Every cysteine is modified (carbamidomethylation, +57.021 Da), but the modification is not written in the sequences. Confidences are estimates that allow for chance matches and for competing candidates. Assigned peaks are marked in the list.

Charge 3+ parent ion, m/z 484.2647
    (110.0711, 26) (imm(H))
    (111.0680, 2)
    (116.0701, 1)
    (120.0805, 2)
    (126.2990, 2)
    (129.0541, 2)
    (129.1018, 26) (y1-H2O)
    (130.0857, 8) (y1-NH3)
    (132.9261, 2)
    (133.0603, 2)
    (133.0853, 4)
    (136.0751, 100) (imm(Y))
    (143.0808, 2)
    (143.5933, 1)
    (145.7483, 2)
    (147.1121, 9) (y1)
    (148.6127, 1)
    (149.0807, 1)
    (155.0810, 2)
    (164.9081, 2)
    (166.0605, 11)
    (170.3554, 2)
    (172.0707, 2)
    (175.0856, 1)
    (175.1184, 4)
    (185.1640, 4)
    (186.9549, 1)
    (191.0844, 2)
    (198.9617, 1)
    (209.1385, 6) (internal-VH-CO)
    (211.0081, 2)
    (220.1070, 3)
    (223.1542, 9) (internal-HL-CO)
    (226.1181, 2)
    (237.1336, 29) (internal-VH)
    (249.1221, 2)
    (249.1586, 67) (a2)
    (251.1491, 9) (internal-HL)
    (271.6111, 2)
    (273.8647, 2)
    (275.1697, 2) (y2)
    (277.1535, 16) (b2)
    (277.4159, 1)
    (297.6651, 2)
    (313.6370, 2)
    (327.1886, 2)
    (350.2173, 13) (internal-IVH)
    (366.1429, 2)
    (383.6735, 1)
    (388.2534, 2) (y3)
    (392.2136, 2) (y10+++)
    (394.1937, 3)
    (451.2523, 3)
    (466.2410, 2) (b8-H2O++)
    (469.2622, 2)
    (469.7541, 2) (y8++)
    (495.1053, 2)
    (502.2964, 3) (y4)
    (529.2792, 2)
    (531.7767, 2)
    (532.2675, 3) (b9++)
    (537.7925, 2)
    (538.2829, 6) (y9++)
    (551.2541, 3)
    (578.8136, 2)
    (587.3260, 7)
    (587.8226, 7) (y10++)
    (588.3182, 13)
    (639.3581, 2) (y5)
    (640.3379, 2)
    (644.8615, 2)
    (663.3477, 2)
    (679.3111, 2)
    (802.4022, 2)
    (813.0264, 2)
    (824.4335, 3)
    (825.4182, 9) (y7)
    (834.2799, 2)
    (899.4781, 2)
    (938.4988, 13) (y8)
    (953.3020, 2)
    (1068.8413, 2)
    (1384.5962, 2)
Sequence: YIVHLGQ(+0.98)HNLQK (fairly confident); or YIVHLGQHN(+0.98)LQK (doubtful)
The fragments leave the site open.
Modifications: deamidation on Q7
Formula: C66H103N19O18
Calculated mass: 1449.7728 Da
Mass error: -0.4 ppm
Intensity explained: 72%
Organism: Homo sapiens
Observed mass: 1449.772 Da
Residues whose order the peaks leave open: Y1-I2, G6-Q7

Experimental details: The sample analysed here came from Homo sapiens. Digested with trypsin. Note that fragmentation was by HCD.